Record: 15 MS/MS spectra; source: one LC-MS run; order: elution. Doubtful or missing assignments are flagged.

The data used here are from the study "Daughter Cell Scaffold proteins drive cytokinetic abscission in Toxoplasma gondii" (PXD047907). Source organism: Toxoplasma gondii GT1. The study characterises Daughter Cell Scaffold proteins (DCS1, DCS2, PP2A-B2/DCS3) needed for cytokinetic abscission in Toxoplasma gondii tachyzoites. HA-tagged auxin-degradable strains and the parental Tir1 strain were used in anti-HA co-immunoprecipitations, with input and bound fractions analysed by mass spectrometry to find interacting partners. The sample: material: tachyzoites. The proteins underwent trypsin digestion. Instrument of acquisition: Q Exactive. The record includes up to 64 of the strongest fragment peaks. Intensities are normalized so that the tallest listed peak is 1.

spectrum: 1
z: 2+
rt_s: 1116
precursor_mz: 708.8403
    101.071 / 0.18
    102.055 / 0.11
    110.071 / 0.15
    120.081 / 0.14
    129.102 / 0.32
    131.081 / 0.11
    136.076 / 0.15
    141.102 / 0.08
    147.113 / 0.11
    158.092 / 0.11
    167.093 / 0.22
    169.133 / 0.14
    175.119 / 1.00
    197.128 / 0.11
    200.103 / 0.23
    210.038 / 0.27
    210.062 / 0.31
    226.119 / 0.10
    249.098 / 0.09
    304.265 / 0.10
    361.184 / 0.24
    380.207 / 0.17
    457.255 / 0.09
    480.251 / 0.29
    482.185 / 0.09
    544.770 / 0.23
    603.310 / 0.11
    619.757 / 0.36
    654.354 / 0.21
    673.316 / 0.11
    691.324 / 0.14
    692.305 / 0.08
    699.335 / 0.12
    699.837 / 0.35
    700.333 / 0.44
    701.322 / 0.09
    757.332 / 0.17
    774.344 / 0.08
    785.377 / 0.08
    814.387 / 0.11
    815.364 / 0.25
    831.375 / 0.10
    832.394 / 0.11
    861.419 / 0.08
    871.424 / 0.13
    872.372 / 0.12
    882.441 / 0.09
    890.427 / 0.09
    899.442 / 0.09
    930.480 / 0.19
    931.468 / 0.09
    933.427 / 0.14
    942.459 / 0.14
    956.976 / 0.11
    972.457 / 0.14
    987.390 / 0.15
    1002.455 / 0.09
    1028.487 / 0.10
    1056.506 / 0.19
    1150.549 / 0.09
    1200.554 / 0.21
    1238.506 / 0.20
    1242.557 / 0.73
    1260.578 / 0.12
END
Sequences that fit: no peptide assigned

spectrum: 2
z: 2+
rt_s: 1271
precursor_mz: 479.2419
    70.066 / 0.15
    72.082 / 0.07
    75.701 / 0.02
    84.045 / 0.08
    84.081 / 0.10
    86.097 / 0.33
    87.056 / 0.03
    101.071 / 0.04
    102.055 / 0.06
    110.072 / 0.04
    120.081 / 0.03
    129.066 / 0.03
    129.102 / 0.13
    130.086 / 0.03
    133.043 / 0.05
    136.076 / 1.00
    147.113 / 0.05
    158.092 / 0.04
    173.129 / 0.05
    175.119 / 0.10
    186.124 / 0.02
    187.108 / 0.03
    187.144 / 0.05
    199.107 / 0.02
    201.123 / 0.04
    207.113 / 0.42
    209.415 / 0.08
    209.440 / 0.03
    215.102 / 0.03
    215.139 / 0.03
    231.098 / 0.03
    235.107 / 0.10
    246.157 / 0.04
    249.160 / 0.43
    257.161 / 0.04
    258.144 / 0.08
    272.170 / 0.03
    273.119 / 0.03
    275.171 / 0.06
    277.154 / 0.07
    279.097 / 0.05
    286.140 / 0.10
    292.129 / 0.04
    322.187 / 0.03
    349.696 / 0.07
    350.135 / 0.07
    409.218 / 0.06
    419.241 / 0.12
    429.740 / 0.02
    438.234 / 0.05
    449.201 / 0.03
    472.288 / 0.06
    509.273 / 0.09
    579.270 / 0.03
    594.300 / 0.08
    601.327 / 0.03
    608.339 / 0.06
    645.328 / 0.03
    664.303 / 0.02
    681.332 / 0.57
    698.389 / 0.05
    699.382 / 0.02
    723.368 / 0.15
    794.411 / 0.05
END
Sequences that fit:
1) AYDVAYQK (90%)
Monoisotopic mass: 956.4603 Da
Marked peaks:
72.082  immonium V
84.045  immonium Q-NH3
84.081  immonium K-NH3
101.071  immonium Q
129.102  y1-H2O
130.086  y1-NH3
136.076  immonium Y
147.113  y1
207.113  a2
235.107  b2
257.161  y2-H2O
258.144  y2-NH3
275.171  y2
286.140  internal DVA
350.135  b3
438.234  y3
449.201  b4
509.273  y4
608.339  y5
723.368  y6

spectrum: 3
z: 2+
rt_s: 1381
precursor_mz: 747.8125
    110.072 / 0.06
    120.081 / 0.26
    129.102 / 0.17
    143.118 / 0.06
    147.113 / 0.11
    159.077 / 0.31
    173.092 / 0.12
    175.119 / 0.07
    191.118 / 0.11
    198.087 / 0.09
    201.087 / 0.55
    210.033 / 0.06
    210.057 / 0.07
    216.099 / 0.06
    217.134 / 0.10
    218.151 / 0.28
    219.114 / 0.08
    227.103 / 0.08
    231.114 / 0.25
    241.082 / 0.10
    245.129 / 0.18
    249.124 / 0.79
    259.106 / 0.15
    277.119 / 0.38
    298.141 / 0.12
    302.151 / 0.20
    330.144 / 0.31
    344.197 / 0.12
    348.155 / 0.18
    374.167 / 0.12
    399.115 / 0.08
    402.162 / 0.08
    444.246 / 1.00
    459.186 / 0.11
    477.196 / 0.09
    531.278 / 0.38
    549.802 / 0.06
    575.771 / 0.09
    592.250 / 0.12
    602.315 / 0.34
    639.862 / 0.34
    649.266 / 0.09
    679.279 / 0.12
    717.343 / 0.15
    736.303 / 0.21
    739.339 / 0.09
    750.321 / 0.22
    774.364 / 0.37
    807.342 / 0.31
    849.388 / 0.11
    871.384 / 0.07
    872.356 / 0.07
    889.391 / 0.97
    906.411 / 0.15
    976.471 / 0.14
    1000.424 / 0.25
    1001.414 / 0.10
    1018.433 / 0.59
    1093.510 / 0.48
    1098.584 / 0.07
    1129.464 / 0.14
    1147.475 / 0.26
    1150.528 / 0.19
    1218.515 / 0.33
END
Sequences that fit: unidentified

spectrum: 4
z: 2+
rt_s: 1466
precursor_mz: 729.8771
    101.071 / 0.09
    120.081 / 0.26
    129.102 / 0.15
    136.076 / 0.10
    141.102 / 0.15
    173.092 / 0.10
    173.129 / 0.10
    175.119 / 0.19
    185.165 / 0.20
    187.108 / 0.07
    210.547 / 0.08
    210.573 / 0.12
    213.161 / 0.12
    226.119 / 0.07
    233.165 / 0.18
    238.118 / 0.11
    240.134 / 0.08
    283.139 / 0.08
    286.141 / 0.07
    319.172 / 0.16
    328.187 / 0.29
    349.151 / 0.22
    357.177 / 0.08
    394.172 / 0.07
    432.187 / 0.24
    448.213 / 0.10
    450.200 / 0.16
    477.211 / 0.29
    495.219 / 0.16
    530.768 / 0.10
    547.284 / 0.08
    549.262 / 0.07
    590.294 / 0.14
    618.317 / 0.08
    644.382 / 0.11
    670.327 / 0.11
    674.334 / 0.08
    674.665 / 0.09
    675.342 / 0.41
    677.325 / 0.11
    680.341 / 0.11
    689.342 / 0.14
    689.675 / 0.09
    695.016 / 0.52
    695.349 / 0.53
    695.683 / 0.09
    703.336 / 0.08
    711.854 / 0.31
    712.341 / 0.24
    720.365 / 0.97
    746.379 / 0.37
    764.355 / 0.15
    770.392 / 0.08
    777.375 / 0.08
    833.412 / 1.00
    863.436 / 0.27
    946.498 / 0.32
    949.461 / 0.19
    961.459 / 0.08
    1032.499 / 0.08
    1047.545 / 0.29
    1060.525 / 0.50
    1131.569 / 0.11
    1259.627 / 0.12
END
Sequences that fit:
1) IVDVAAADQKEQTA (70%)
Marked peaks:
101.071  immonium Q
173.092  y2-H2O
185.165  a2
213.161  b2
328.187  b3
961.459  y9
1032.499  y10
1131.569  y11

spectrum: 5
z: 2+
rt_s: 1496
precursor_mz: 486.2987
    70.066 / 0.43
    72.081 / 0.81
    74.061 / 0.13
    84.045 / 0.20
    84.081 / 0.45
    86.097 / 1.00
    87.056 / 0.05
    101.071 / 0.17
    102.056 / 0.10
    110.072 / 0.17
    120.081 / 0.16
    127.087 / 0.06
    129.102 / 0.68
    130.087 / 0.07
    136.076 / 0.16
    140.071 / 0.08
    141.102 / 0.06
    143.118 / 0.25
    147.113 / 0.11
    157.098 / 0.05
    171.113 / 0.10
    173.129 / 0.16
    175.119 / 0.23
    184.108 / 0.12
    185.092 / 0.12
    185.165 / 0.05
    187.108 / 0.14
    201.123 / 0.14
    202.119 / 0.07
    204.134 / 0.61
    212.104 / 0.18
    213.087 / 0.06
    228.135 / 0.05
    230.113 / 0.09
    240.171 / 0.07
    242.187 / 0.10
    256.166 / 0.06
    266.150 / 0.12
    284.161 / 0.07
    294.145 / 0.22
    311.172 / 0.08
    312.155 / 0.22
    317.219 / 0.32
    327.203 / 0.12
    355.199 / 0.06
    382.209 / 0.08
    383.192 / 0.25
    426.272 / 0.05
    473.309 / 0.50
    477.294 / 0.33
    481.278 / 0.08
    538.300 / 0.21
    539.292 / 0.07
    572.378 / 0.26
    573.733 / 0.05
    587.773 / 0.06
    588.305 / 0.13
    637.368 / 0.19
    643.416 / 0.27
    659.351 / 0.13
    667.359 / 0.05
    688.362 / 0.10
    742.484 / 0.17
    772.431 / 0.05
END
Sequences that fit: unknown

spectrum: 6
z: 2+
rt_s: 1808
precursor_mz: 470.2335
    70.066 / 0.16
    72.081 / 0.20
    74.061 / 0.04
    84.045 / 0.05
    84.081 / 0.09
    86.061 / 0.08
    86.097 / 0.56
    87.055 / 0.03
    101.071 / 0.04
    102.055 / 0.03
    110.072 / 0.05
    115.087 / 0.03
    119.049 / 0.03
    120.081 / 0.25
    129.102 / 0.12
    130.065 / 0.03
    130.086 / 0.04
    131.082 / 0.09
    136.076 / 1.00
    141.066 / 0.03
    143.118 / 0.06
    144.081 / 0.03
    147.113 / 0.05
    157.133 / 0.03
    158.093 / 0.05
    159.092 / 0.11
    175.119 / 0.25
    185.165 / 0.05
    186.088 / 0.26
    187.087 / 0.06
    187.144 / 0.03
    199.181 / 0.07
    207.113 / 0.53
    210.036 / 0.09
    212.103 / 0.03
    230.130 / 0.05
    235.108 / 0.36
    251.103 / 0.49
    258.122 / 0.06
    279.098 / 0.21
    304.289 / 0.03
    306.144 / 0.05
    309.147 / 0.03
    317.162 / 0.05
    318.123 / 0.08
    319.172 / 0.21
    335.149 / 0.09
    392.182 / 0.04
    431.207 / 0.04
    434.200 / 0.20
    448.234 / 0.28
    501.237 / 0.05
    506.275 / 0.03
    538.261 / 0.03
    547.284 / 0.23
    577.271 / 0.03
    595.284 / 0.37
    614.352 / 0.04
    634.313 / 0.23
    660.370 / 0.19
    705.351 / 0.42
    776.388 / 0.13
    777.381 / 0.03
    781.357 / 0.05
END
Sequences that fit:
1) YAAWIC[+57.0215]R (90%)
Monoisotopic mass: 938.4433 Da
Marked peaks:
86.097  immonium L/I
136.076  immonium Y
158.093  y1-NH3
159.092  immonium W
175.119  y1
207.113  a2
230.130  internal AW-CO
235.108  b2
258.122  internal AW
306.144  b3
309.147  y4-NH3 2+
318.123  y2-NH3
335.149  y2
431.207  y3-NH3
448.234  y3
634.313  y4
705.351  y5
776.388  y6

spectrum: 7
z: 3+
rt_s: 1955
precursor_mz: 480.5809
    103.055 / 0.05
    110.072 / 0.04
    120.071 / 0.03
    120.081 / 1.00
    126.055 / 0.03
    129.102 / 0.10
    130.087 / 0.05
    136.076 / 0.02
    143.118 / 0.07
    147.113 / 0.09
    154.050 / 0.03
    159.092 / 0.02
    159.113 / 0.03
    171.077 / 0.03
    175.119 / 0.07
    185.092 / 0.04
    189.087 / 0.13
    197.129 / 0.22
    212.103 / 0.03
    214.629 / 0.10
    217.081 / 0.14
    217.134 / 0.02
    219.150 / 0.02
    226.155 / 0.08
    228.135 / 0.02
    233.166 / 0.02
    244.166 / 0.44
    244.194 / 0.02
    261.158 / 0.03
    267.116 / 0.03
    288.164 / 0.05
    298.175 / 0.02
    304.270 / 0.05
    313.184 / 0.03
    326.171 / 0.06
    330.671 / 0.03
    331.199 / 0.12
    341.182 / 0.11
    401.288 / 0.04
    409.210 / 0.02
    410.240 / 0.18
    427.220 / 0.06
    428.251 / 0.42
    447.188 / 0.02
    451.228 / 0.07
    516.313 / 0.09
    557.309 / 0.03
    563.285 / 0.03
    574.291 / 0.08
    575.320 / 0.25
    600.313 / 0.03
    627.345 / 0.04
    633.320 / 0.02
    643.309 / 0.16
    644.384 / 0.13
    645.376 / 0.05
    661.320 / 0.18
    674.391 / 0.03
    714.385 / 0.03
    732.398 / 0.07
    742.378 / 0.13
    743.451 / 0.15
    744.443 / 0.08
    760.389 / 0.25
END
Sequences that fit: no peptide assigned

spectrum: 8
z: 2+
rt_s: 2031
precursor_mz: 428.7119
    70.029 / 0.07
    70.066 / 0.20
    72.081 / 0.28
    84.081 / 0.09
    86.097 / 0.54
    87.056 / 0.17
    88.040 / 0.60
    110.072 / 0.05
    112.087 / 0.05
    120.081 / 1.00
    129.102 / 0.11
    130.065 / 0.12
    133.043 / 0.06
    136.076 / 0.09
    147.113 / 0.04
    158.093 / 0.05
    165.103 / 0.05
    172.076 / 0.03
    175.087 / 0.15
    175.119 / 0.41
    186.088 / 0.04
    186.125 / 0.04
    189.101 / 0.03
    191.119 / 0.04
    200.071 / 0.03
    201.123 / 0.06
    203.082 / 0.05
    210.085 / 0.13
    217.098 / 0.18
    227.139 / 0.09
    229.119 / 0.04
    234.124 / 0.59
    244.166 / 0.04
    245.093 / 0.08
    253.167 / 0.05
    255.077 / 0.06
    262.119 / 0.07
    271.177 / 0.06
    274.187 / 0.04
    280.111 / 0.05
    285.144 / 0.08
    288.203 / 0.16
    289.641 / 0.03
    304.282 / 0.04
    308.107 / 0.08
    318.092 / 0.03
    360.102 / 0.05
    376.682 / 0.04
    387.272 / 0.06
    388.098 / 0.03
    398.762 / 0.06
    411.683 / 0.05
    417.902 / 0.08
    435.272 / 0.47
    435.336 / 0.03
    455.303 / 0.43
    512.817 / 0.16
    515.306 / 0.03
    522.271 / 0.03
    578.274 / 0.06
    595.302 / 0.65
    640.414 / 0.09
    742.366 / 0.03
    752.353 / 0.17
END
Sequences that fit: unassigned

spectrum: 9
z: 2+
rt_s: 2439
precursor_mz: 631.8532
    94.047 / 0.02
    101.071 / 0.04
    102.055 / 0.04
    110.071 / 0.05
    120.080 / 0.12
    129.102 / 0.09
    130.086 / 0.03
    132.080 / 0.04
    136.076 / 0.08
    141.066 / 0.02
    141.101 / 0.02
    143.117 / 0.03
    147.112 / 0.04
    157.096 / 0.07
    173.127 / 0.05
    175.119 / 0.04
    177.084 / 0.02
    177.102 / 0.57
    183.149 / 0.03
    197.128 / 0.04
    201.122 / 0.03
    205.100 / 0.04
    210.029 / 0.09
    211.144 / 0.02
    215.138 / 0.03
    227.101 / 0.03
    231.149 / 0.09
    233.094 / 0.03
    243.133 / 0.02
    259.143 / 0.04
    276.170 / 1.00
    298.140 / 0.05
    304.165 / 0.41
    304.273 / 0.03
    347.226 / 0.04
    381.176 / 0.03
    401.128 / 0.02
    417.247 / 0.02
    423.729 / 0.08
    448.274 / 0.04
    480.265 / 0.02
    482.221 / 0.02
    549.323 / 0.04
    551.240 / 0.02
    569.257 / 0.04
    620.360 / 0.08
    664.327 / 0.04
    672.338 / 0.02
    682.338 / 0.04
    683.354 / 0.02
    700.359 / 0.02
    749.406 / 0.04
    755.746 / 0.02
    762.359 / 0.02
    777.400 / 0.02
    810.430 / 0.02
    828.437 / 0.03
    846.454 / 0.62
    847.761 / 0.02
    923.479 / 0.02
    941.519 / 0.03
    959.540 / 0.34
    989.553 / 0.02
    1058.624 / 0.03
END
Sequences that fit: no reliable match

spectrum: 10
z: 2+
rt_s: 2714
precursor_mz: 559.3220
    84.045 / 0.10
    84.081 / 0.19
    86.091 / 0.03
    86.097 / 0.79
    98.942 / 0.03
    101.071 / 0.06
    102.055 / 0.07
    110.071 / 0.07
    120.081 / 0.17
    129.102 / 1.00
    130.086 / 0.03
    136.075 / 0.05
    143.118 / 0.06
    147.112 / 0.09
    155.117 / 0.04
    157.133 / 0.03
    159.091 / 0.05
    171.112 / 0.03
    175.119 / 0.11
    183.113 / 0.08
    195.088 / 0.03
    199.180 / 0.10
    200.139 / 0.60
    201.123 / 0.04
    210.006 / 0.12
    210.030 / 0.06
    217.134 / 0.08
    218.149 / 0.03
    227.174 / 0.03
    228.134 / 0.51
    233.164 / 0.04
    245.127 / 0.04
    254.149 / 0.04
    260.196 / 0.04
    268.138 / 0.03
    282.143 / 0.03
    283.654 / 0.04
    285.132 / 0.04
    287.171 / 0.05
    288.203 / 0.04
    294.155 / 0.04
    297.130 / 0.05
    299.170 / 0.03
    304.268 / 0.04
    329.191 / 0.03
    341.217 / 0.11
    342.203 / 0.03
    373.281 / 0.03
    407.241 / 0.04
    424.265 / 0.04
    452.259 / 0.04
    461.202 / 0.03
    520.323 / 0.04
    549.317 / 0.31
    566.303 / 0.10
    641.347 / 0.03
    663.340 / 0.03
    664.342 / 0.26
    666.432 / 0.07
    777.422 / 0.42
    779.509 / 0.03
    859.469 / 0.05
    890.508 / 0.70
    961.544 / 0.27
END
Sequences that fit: none found

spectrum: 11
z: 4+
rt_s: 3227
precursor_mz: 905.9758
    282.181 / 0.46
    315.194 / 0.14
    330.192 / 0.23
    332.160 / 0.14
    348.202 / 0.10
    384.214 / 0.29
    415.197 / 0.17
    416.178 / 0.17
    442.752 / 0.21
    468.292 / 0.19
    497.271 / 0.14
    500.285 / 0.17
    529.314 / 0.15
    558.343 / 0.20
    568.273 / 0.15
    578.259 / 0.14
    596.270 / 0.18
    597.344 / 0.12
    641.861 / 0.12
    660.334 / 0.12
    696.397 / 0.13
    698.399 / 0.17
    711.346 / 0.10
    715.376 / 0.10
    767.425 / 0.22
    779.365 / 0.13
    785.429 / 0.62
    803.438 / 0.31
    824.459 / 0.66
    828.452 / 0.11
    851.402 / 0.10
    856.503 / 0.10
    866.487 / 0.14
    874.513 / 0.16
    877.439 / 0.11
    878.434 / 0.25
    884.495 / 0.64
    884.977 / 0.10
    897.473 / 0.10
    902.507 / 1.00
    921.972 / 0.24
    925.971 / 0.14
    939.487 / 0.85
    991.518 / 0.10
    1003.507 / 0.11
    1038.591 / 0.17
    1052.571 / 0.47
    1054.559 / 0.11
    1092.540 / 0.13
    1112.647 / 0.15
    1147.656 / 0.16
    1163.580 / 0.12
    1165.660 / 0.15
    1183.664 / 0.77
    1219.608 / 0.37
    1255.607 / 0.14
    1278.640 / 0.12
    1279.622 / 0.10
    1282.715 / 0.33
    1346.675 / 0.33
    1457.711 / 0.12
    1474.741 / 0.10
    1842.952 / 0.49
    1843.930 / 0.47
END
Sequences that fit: no reliable match

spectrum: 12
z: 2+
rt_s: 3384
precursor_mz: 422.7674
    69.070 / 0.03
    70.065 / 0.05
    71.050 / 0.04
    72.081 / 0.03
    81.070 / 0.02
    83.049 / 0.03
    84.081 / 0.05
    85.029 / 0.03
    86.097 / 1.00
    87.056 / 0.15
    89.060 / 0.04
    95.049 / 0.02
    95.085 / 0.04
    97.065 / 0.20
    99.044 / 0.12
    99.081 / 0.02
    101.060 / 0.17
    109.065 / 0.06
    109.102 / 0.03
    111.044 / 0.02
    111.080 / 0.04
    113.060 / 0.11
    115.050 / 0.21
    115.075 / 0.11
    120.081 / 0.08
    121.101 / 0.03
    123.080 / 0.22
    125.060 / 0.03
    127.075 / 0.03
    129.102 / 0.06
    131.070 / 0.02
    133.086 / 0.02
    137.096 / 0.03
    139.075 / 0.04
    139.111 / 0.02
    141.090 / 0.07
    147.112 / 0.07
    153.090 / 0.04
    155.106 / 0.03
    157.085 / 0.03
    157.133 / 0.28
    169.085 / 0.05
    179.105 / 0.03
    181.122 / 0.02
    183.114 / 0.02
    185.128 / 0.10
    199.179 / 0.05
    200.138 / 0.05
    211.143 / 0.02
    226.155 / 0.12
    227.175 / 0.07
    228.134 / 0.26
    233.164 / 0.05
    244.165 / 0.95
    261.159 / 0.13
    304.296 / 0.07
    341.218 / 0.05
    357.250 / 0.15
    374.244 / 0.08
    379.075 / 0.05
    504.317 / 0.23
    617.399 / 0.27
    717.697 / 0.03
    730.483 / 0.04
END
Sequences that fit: no peptide assigned

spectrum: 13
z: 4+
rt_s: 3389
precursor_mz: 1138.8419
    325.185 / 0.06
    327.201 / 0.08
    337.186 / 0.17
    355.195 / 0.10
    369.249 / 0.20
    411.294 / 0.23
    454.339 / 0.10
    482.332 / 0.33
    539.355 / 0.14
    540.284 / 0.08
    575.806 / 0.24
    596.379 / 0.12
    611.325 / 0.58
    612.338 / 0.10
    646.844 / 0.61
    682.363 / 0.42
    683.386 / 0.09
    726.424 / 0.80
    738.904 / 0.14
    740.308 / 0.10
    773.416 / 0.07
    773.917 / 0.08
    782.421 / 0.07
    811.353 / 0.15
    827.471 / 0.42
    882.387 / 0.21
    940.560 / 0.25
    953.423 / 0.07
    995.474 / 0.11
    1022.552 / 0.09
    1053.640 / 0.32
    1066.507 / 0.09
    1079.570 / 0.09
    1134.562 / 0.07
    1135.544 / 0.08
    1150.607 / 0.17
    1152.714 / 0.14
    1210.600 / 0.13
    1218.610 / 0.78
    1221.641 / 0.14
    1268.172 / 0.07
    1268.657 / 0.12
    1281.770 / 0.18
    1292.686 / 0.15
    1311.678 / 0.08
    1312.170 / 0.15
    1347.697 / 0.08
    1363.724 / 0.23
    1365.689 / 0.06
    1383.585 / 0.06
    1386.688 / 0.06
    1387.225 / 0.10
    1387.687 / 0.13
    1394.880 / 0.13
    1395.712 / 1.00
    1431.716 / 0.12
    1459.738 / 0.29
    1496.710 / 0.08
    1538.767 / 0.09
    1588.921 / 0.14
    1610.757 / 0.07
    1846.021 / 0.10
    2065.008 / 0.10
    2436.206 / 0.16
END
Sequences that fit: not identified

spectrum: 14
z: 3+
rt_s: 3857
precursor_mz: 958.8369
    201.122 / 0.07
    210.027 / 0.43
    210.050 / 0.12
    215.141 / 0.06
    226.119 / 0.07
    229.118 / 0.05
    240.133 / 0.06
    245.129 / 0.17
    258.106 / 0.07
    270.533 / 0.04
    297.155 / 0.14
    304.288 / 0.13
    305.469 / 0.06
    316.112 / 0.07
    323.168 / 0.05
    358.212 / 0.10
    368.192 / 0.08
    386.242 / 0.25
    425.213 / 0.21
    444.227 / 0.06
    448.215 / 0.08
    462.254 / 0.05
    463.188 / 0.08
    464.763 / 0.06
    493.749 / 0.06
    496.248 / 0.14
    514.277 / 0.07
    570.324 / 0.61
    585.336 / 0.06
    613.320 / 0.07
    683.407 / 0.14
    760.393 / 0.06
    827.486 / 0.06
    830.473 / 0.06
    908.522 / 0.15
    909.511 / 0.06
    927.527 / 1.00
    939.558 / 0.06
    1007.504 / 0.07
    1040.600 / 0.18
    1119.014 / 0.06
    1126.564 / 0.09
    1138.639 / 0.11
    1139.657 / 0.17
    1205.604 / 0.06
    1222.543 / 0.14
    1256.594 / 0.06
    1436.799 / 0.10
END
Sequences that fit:
1) GASVAGAPDSSLLFFGEEVLPFLPSPAAK (90%)
Monoisotopic mass: 2873.4851 Da
Marked peaks:
201.122  y2-NH3
226.119  internal GAP
229.118  internal EV
240.133  internal PAA
245.129  internal PF
297.155  b4-H2O
316.112  internal GEE
358.212  internal LPF
368.192  b5-H2O
386.242  y4
425.213  b6-H2O
496.248  b7-H2O
570.324  y6
613.320  internal PDSSLL
683.407  y7
830.473  y8
909.511  y9-H2O
927.527  y9
1040.600  y10
1126.564  b13

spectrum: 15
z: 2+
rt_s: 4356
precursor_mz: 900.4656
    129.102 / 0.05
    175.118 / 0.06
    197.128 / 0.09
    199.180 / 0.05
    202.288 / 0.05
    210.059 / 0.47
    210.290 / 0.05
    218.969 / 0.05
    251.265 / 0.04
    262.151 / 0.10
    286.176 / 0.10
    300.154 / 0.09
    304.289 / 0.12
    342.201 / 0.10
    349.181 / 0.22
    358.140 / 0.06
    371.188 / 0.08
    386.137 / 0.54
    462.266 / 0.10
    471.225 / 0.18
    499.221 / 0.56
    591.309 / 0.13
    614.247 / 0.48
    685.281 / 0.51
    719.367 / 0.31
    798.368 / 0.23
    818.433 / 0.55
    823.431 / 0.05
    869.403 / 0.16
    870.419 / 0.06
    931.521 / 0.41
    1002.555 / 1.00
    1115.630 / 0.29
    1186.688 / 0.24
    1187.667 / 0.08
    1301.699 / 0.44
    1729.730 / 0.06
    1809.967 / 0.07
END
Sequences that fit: unassigned